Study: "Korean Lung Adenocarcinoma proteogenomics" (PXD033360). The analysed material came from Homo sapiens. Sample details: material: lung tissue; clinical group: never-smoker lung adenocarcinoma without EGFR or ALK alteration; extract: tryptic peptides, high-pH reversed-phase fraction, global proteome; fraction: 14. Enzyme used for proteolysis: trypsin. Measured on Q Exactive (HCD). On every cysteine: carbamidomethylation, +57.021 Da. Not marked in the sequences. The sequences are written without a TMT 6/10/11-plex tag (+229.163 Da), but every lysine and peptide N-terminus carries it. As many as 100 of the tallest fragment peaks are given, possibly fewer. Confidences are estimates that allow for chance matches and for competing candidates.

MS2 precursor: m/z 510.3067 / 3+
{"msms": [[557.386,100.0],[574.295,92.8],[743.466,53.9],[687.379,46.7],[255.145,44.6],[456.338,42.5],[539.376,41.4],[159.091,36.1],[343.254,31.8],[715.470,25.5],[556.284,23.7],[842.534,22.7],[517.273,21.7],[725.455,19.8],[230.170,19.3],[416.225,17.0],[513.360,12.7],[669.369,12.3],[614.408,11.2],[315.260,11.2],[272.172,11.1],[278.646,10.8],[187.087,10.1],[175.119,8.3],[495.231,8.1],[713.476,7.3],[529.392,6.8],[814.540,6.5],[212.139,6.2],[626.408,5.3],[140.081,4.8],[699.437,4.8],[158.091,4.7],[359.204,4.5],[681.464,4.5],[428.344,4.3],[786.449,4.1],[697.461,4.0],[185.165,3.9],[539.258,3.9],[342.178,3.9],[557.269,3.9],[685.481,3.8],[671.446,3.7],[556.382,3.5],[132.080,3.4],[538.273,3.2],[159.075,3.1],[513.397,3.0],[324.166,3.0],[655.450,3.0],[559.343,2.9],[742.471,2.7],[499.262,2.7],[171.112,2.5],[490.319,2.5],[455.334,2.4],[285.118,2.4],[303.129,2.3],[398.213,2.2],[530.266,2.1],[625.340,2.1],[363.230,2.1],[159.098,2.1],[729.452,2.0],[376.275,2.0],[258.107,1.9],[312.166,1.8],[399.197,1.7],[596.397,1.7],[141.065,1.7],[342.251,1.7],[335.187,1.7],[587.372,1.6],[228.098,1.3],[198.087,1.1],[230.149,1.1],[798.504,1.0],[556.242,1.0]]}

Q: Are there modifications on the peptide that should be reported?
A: No reportable modification.

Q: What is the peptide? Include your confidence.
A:
#1 LLTWVIGTGSPR (confident)

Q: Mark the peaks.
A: 141.065 int GT-H2O, 158.091 y1-NH3+, 159.075 int GT, 159.091 Imm-W, 171.112 int IG, 175.119 y1+, 230.170 intact tag, 255.145 y2-NH3+, 272.172 y2+, 278.646 y6-H2O++, 303.129 int GTGS, 315.260 a1+, 335.187 y7-H2O++, 342.178 y3-NH3+, 343.254 b1+, 359.204 y3+, 398.213 y4-H2O+, 399.197 y4-NH3+, 416.225 y4+, 428.344 a2+, 456.338 b2+, 499.262 y5-H2O+, 517.273 y5+, 529.392 a3+, 539.376 b3-H2O+, 556.284 y6-H2O+, 557.269 y6-NH3+, 557.386 b3+, 574.295 y6+, 669.369 y7-H2O+, 687.379 y7+, 715.470 a4+, 725.455 b4-H2O+, 743.466 b4+, 786.449 y8+, 814.540 a5+, 842.534 b5+